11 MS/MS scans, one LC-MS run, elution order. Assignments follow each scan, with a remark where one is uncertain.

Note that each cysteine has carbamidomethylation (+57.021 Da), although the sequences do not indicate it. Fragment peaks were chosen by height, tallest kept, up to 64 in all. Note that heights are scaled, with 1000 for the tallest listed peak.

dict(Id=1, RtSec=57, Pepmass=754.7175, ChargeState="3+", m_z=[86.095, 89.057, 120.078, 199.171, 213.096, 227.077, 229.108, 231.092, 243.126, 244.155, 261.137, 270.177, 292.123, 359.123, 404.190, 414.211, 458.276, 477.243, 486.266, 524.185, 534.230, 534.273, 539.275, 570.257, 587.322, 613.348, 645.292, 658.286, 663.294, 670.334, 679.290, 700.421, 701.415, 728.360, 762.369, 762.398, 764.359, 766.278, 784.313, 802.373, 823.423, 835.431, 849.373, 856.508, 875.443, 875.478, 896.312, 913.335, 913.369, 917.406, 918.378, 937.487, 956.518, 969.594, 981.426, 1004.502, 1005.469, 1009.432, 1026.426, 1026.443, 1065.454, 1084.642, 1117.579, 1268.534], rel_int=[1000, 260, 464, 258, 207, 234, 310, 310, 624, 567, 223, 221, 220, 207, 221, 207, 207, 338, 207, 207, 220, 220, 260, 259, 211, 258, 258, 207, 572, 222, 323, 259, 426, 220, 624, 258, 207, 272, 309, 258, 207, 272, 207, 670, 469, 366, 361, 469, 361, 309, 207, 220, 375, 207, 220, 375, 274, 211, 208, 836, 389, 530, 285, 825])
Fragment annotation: 700.42 [y6], 856.51 [y8], 969.59 [y9], 1084.64 [y10], 1065.45 [b10], 802.37 [b8-H2O], 917.41 [b9-NH3], 86.10 [imm L/I], 120.08 [imm F]
Rank 1: LSFTDAQGNMIDLGVIETIPK, very likely
Chemical formula: C100H164N24O33S
Neutral mass: 2261.131 Da

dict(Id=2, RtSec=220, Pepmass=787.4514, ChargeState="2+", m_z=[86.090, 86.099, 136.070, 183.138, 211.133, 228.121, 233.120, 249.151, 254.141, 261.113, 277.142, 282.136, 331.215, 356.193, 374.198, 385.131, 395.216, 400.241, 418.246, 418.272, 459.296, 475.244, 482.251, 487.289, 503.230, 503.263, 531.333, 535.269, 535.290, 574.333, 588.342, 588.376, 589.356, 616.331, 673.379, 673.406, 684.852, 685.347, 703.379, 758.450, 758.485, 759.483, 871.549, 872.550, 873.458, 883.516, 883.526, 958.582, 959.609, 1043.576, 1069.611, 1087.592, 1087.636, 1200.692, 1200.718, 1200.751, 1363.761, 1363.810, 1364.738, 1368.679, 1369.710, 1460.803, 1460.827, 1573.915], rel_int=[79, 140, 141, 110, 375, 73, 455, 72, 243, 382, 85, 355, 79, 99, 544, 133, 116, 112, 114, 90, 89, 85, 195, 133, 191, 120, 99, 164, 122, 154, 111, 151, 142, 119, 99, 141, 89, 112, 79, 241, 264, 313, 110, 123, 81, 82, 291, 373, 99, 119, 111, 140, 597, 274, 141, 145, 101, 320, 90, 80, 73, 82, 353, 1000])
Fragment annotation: 418.27 [y4], 588.38 [y6], 758.49 [y8], 871.55 [y9], 958.58 [y10], 1087.64 [y11], 1200.72 [y12], 1363.76 [y13], 1460.83 [y14], 487.29 [b4], 616.33 [b5], 703.38 [b6], 873.46 [b8], 1043.58 [b10], 1069.61 [y11-H2O], 673.38 [y13-H2O 2+], 356.19 [b3-H2O], 685.35 [b6-H2O], 459.30 [a4], 1573.92 [precursor], 872.55 [y9 13C]
Rank 1: LPYLESLGLGLSALK, near certain
Chemical formula: C74H124N16O21
Neutral mass: 1572.888 Da

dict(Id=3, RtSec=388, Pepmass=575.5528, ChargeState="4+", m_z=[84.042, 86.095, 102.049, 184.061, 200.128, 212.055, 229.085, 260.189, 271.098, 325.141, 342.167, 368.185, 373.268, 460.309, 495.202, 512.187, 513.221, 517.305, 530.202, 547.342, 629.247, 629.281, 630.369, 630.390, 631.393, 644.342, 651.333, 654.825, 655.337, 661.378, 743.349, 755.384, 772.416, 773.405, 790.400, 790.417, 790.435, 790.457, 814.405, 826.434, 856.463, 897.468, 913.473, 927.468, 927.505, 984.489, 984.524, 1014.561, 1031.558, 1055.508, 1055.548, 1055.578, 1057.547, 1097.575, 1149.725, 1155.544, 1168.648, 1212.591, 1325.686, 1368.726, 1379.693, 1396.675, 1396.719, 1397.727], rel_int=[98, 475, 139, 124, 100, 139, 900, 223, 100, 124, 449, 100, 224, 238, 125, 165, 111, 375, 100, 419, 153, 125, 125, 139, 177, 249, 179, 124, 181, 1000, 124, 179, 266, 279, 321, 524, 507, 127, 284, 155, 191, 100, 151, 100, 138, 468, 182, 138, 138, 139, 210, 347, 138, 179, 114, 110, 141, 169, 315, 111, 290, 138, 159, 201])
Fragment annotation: 460.31 [y4], 547.34 [y5], 661.38 [y6], 790.44 [y7], 1031.56 [y10], 1325.69 [b12], 1396.72 [b13], 772.42 [y7-H2O], 773.41 [y7-NH3], 1014.56 [y10-NH3], 654.83 [b12-NH3 2+], 1379.69 [b13-NH3], 1368.73 [a13], 86.10 [imm L/I], 1397.73 [b13 13C]
Rank 1: NNIASLELHYLGAIENSSLLK, very likely
Chemical formula: C102H167N27O33
Neutral mass: 2298.182 Da

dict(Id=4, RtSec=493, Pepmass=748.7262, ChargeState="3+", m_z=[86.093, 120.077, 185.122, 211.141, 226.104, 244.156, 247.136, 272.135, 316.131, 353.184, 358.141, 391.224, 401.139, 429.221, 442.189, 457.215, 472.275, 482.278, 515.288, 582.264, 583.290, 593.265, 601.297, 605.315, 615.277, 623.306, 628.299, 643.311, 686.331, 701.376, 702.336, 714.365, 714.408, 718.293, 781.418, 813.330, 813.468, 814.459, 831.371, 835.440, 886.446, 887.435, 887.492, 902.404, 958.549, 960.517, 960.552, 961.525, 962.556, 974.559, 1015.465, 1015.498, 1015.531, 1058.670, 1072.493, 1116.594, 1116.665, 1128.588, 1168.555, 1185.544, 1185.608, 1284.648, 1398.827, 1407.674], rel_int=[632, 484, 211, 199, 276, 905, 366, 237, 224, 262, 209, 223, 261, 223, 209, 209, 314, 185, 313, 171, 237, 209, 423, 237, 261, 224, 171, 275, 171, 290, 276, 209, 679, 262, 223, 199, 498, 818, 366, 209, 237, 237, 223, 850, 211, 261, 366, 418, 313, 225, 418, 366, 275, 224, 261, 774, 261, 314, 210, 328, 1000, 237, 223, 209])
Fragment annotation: 472.28 [y4], 714.41 [y6], 813.47 [y7], 960.55 [y8], 902.40 [b8], 1015.50 [b9], 1128.59 [b10], 1185.61 [b11], 1284.65 [b12], 1168.56 [b11-NH3], 86.09 [imm L/I]
Rank 1: AISEKEDELLGVFVLEDLPK, very likely
Chemical formula: C102H166N22O34
Neutral mass: 2243.157 Da

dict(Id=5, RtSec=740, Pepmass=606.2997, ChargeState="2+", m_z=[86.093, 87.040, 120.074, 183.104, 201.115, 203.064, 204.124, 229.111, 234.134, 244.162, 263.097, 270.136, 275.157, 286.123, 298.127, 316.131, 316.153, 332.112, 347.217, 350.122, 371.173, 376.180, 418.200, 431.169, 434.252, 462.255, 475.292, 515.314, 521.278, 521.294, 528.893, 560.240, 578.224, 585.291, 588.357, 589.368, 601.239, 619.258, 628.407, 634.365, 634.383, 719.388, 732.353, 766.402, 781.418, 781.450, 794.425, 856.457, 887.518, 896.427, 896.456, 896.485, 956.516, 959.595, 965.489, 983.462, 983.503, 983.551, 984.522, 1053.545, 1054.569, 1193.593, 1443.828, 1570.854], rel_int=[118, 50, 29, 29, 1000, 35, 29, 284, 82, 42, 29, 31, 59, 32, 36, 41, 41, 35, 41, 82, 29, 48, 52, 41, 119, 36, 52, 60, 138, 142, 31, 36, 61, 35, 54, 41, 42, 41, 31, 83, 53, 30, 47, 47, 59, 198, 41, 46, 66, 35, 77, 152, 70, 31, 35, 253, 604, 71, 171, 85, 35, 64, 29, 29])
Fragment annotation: 521.29 [y5], 634.38 [y6], 781.45 [y7], 896.49 [y8], 983.50 [y9], 316.15 [b3], 431.17 [b4], 965.49 [y9-H2O], 560.24 [b5-H2O]
Rank 1: DLSDFLSSLSK, near certain
Chemical formula: C53H86N12O20
Neutral mass: 1210.585 Da

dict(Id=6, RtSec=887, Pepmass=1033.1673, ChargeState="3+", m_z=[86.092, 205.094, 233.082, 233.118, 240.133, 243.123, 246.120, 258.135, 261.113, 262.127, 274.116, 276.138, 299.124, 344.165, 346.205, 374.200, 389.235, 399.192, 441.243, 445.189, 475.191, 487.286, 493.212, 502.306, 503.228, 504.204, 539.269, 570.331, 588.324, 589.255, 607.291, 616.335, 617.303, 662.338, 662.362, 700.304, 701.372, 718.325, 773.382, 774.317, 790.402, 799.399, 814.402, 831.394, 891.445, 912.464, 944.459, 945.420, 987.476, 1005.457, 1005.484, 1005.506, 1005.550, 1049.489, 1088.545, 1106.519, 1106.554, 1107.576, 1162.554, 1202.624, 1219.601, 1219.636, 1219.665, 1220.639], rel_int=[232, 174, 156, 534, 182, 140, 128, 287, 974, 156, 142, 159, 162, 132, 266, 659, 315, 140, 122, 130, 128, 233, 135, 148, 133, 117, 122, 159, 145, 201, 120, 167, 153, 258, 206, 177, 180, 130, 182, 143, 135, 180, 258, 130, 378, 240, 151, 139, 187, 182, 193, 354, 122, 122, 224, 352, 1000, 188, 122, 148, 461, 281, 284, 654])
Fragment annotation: 389.24 [y3], 662.36 [y5], 790.40 [y6], 891.45 [y7], 1005.51 [y8], 1106.55 [y9], 1219.64 [y10], 493.21 [b4], 1049.49 [b10], 773.38 [y6-NH3], 987.48 [y8-H2O], 1088.55 [y9-H2O], 1202.62 [y10-NH3], 701.37 [b6-H2O], 944.46 [b9-H2O], 503.23 [internal-TQCL], 616.34 [internal-PYILE]
Rank 1: TMPYILEGGSIESDGAGSILTNTQCLLEK, very likely
Chemical formula: C132H217N33O48S2
Neutral mass: 3096.480 Da

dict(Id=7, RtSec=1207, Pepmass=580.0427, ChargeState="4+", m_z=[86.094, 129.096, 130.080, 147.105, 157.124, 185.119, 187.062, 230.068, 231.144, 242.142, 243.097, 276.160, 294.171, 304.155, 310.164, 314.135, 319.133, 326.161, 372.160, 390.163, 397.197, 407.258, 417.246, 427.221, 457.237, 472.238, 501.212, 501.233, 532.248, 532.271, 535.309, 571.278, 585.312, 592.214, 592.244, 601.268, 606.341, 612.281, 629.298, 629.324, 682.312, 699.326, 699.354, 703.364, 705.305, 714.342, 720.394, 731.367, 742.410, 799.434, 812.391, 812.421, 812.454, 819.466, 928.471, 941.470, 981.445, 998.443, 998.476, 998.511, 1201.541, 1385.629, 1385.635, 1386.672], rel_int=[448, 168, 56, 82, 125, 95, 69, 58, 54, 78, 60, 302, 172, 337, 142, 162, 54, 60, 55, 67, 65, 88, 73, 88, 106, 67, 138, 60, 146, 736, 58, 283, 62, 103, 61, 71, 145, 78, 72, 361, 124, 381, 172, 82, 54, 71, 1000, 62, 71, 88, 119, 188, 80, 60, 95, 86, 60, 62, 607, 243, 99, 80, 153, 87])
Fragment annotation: 407.26 [y3], 720.39 [y6], 819.47 [y7], 1385.64 [b12], 703.36 [y6-NH3], 86.09 [imm L/I]
Rank 1: ALNDEELEKVEDLVNAQIFK, toss-up
Neutral mass: 2316.142 Da

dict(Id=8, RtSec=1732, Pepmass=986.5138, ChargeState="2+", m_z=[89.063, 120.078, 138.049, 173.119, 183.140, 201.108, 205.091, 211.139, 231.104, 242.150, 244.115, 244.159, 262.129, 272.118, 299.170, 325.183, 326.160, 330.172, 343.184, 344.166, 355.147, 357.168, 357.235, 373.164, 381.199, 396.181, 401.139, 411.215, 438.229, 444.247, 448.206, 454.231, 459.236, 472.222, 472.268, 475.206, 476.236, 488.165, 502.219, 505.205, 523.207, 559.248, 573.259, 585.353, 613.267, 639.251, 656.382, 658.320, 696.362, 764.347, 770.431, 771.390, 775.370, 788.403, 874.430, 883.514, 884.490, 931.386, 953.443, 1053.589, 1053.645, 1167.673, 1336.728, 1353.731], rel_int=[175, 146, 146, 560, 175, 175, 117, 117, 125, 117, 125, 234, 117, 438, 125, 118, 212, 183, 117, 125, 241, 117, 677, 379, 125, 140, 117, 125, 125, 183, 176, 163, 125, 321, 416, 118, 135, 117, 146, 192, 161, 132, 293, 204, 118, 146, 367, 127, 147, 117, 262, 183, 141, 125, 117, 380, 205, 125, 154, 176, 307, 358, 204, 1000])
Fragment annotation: 472.27 [y4], 585.35 [y5], 656.38 [y6], 770.43 [y7], 883.51 [y8], 1053.65 [y10], 1167.67 [y11], 1353.73 [y13], 373.16 [b4], 1336.73 [y13-NH3], 454.23 [b5-H2O], 658.32 [b7-H2O], 299.17 [internal-LNA], 120.08 [imm F]
Rank 1: TVGDVFGENGLLNALDPIK, very likely
Chemical formula: C88H142N22O29
Neutral mass: 1971.013 Da

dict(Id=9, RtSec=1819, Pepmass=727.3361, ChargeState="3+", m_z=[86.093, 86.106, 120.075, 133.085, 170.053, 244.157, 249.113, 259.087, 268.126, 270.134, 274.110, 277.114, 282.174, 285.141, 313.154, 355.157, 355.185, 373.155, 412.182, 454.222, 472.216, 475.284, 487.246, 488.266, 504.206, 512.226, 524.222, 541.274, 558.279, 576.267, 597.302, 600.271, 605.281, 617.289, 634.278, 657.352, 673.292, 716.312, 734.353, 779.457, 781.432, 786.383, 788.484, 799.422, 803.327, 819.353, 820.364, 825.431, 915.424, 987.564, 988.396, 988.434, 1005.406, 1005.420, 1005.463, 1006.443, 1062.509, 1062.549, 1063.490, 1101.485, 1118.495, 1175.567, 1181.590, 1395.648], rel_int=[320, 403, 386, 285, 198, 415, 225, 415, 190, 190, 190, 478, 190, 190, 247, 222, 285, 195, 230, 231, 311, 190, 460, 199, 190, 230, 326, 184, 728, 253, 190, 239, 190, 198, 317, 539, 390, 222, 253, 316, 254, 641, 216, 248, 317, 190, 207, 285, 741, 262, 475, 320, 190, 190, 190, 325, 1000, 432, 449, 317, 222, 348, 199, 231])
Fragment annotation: 487.25 [y4], 558.28 [y5], 657.35 [y6], 915.42 [y8], 1062.51 [y9], 673.29 [b6], 820.36 [b7], 1005.46 [b9], 803.33 [b7-NH3], 988.43 [b9-NH3], 1101.49 [b10-NH3], 412.18 [internal-ANEP]
Rank 1: WSDLGNFNALFEEVANEPK, very likely
Chemical formula: C99H142N24O32
Neutral mass: 2178.986 Da

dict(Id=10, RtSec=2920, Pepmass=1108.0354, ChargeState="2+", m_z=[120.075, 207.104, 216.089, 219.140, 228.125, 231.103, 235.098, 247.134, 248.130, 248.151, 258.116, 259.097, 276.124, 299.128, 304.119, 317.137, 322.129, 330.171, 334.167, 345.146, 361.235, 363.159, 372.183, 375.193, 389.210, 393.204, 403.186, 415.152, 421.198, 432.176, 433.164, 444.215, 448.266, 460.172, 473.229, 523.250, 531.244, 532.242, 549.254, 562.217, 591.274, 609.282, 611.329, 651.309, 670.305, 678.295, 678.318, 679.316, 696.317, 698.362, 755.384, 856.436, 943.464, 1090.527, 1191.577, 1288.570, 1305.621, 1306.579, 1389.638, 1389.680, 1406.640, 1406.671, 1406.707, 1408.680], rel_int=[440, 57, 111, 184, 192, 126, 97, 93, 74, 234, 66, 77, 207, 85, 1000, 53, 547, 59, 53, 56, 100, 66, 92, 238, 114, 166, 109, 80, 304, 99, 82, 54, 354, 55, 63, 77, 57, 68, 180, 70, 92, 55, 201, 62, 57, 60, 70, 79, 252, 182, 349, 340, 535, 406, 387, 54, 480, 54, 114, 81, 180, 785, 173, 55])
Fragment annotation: 361.24 [y3], 448.27 [y4], 611.33 [y5], 698.36 [y6], 755.38 [y7], 856.44 [y8], 943.46 [y9], 1090.53 [y10], 1191.58 [y11], 1305.62 [y12], 1406.67 [y13], 421.20 [b4], 549.25 [b5], 696.32 [b6], 1389.64 [y13-NH3], 403.19 [b4-H2O], 531.24 [b5-H2O], 532.24 [b5-NH3], 678.32 [b6-H2O]
Rank 1: SSFVQFLTNTFSTGSYSLTK, very likely
Chemical formula: C101H151N23O33
Neutral mass: 2214.056 Da

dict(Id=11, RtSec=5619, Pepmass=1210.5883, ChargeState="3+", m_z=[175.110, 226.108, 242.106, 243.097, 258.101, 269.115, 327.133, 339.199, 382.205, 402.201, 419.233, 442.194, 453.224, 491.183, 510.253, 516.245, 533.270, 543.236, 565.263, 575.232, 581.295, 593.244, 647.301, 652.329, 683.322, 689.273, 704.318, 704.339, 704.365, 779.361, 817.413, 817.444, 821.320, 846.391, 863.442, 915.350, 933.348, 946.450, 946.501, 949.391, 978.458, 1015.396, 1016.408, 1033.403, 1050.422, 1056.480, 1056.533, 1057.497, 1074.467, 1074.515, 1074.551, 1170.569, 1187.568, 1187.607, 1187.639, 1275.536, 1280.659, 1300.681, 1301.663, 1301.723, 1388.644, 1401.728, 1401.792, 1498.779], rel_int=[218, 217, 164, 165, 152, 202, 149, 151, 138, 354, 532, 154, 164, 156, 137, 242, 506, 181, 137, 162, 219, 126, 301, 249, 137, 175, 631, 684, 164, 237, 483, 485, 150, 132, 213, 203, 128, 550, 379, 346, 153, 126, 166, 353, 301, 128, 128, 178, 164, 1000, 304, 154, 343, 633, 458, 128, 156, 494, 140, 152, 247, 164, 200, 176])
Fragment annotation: 419.23 [y3], 533.27 [y4], 704.34 [y6], 817.41 [y7], 946.45 [y8], 1074.52 [y9], 1187.61 [y10], 1300.68 [y11], 1401.73 [y12], 593.24 [b6], 821.32 [b8], 949.39 [b9], 1050.42 [b10], 1275.54 [b12], 1388.64 [b13], 402.20 [y3-NH3], 516.25 [y4-NH3], 1057.50 [y9-NH3], 1170.57 [y10-NH3], 242.11 [b3-H2O], 575.23 [b6-H2O], 689.27 [b7-H2O], 1033.40 [b10-NH3], 339.20 [internal-PQI], 491.18 [internal-DFNN], 581.30 [internal-PQINQ], 652.33 [internal-PQINQA]
Rank 1: TSAADFNNQTPQINQAQTLANTLIQELGNNPFR, very likely
Chemical formula: C155H245N47O54
Neutral mass: 3628.743 Da

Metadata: Experimental condition: organism: Helicobacter pylori. The proteins had been digested by trypsin.